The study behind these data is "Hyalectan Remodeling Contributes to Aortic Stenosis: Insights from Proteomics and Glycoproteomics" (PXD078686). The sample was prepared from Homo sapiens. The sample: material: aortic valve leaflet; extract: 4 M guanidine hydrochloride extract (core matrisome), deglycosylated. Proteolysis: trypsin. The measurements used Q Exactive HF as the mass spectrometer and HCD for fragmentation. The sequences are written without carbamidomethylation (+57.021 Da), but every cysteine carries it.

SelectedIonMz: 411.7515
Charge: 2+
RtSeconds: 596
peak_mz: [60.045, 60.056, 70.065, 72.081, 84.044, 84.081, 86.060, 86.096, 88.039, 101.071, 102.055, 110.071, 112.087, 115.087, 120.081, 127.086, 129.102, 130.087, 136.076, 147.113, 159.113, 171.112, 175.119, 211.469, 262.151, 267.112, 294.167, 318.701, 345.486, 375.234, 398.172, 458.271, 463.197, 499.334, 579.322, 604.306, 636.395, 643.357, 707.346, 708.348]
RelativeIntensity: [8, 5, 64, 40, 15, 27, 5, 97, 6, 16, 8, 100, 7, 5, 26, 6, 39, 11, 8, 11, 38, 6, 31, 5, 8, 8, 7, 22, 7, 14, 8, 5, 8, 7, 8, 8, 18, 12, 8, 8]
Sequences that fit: {"VSHPKVR": 0.90}
PTMs: none; Chemical formula: C36H63N13O9; Theoretical neutral mass: 821.4872 Da; Share of listed intensity explained: 49%; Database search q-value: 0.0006; From protein: DENN domain-containing protein 4C (DENND4C, Q5VZ89); Protein positions: 792-798; Neutral mass: 821.488 Da; Residues the ladder does not order: V1-S2, P4-V6
Assigned peaks:
60.045,immonium S
70.065,immonium P
72.081,immonium V
84.081,immonium K-NH3
110.071,immonium H
112.087,immonium R-NH3
159.113,a2
175.119,y1
318.701,y5++
499.334,y4
636.395,y5